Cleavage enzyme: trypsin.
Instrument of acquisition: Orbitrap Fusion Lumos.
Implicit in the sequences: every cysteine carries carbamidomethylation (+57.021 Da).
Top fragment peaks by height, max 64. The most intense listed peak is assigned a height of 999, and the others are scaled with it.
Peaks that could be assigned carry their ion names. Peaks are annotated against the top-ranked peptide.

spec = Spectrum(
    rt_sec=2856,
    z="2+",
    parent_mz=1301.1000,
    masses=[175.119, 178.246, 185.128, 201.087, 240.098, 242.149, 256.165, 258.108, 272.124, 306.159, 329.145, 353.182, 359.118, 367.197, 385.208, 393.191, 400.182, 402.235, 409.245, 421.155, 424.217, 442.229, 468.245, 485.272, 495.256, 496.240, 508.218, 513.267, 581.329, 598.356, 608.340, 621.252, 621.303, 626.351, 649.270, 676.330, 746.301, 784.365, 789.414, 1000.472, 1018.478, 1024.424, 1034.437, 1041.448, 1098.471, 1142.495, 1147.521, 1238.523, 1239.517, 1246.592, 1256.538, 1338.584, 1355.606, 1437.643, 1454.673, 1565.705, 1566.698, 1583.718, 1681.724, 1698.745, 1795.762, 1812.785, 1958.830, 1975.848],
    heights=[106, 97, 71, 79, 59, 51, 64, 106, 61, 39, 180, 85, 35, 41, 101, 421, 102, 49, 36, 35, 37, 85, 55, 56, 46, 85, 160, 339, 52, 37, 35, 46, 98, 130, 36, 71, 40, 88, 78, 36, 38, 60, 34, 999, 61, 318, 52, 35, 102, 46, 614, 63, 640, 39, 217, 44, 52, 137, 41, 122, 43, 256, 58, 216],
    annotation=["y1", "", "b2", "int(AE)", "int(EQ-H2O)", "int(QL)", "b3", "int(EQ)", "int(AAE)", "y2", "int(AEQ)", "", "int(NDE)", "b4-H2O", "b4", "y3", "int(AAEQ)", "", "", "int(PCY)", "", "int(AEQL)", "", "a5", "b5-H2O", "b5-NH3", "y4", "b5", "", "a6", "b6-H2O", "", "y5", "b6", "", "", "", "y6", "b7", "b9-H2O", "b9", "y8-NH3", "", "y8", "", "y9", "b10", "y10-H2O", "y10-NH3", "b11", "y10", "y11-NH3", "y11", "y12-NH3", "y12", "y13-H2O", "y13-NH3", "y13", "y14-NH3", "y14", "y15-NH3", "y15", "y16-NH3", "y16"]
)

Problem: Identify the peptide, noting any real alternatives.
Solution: IAAEQLYNDEVVNTPCYIDSMR
Estimated probability: 99%
Also possible: none found

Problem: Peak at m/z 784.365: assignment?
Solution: Identity of m/z 784.365: y6 - the last 6 residues (YIDSMR), charge 1+.